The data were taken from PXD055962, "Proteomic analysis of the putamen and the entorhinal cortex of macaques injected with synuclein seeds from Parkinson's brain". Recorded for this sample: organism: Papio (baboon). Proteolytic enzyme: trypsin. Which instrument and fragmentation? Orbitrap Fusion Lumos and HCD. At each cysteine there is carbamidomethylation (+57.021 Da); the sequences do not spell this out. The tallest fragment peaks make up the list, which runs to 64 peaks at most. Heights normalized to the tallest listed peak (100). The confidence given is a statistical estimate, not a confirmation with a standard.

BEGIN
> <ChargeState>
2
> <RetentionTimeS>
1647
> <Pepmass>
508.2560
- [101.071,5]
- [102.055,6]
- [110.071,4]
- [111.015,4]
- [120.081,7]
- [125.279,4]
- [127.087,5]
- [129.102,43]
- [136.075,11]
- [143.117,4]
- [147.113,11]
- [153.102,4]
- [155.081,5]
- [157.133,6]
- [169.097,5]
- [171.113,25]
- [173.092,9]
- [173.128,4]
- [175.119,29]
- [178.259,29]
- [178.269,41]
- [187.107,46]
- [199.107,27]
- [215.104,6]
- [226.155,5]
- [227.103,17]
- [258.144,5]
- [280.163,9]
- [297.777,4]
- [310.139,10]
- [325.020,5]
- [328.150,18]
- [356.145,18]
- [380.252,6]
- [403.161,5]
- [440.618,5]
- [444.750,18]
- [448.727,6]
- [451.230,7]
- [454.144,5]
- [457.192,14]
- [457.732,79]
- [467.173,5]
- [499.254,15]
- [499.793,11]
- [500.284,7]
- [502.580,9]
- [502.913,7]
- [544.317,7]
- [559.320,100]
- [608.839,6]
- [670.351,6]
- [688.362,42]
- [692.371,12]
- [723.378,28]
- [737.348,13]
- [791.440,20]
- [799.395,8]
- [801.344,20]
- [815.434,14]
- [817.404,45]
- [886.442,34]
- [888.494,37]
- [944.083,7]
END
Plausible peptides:
#1 TPEEPSLSR (near certain, 99%)
Modified residues: none | Elemental formula: C42H70N12O17 | Calculated mass: 1014.4982 Da | Backbone bonds with an ion: 5 of 8 | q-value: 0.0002 | Residues the ladder does not order: P5-S8
Annotation: 102.055: imm E, 171.113: a(2), 175.119: y(1), 199.107: b(2), 227.103: internal PE, 280.163: y(5)++, 310.139: b(3)-H2O, 328.150: b(3), 356.145: internal PEE, 448.727: y(8)-H2O++, 457.192: b(4), 457.732: y(8)++, 499.254: parent-H2O++, 559.320: y(5), 670.351: y(6)-H2O, 688.362: y(6), 799.395: y(7)-H2O, 817.404: y(7)